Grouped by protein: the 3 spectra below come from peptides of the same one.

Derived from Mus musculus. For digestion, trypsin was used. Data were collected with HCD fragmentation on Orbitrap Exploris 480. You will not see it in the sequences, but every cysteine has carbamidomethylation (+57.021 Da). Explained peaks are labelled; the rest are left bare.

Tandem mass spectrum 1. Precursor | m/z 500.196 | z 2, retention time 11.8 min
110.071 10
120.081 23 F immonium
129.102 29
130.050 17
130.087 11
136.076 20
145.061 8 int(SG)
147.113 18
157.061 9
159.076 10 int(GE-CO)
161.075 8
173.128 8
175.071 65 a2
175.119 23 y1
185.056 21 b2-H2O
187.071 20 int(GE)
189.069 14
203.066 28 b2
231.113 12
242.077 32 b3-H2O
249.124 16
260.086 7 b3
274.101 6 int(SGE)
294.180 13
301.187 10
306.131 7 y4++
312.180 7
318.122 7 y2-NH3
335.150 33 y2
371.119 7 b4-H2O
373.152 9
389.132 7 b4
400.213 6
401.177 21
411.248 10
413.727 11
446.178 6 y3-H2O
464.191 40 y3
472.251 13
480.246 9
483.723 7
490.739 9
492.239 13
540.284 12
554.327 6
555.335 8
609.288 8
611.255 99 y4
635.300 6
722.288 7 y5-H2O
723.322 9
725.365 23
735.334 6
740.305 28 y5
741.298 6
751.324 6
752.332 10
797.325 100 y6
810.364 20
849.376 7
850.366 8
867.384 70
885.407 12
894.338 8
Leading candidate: DSGEFECR 0.99

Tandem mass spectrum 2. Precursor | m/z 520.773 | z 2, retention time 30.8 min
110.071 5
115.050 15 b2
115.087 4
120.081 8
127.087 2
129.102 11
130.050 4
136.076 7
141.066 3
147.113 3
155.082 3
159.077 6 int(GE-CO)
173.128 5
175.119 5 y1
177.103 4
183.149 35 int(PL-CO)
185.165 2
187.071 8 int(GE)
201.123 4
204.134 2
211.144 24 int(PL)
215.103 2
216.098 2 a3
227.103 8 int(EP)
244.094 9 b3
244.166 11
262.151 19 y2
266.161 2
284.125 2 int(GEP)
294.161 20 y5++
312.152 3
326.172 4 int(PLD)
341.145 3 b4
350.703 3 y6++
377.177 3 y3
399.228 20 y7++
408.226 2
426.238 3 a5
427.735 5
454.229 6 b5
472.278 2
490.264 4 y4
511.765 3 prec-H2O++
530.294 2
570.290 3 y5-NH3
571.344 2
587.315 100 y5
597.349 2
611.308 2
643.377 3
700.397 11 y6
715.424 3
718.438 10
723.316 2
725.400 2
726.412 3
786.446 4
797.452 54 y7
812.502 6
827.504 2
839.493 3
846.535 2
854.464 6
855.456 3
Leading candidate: GGEPLPLDSR 0.99

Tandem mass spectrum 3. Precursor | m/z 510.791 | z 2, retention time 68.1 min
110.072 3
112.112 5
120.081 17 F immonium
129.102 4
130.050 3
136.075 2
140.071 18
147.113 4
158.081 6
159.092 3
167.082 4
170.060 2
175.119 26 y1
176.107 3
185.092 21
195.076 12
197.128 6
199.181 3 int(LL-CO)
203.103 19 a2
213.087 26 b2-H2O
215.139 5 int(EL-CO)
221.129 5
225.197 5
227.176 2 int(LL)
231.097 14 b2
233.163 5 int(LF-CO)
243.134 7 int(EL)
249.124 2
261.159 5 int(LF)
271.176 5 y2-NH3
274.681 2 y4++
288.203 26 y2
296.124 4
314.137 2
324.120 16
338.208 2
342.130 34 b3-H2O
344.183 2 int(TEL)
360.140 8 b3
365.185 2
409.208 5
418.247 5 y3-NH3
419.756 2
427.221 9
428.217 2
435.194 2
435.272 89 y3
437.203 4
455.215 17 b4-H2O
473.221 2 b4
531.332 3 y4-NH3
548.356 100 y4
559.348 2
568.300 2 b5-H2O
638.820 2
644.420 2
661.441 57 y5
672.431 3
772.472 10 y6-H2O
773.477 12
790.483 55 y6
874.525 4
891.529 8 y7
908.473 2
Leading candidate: ETELLFLR 0.99

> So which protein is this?
Obscurin-like protein 1 (Obsl1, D3YYU8).